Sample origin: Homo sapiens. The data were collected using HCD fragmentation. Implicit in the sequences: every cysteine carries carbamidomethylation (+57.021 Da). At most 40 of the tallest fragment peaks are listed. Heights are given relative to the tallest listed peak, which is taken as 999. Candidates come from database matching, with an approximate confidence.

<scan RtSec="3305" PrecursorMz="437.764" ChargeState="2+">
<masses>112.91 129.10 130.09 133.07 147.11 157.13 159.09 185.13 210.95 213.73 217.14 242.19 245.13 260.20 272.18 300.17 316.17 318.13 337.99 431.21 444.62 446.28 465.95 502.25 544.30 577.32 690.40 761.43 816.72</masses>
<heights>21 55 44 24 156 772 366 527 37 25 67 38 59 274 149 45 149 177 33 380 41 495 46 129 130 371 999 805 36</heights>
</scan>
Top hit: LALMWLK
Certainty: 99%
Modifications: none
Explained intensity: 96%
Backbone bonds with an ion: 6 of 6
From protein: Glycolipid transfer protein (GLTP, Q9NZD2)
Residues: 92-98
Species: Homo sapiens
Precursor neutral mass: 873.513 Da
Stretches of unproven order: none
Identified fragments:
* 147.11 = y1
* 260.20 = y2
* 446.28 = y3
* 577.32 = y4
* 690.40 = y5
* 761.43 = y6
* 185.13 = b2
* 129.10 = y1-H2O
* 130.09 = y1-NH3
* 242.19 = y2-H2O
* 157.13 = a2
* 217.14 = internal LM-CO
* 245.13 = internal LM
* 272.18 = internal WL-CO
* 300.17 = internal WL
* 316.17 = internal ALM
* 318.13 = internal MW
* 431.21 = internal LMW
* 502.25 = internal ALMW
* 544.30 = internal LMWL
* 159.09 = imm W